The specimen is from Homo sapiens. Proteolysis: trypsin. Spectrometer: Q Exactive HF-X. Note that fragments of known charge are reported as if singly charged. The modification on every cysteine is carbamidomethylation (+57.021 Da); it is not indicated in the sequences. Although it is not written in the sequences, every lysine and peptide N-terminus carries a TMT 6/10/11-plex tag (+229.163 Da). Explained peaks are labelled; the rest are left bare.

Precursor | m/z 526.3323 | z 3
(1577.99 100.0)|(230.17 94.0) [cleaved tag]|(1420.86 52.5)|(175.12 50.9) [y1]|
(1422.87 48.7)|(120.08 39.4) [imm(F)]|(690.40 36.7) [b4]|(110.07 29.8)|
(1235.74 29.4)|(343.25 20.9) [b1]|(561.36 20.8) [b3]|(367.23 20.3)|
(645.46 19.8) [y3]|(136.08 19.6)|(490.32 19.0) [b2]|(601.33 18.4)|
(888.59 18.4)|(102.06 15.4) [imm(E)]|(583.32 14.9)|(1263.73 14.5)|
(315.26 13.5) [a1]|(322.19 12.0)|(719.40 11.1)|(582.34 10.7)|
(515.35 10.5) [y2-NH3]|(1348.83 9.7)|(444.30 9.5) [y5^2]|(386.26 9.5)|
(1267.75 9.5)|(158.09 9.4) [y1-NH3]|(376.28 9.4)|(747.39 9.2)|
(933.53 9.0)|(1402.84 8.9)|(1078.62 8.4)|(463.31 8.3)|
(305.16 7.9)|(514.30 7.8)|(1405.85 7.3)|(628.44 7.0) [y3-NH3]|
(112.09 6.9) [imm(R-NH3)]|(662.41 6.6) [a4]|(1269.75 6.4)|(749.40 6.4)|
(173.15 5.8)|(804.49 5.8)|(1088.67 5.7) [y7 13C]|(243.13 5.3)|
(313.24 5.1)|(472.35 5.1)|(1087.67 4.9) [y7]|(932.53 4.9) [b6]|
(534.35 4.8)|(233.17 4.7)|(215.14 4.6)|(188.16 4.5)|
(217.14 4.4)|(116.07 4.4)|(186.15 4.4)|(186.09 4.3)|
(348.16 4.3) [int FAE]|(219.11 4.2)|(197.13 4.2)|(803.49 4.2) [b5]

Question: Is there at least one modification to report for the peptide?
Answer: No.

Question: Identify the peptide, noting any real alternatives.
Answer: LFAELEIKR - confident, 99%

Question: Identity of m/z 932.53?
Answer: m/z 932.53 corresponds to b6, i.e. the first 6 residues (LFAELE), charge 1+.

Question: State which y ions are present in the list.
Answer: y1, y3, y5 and y7.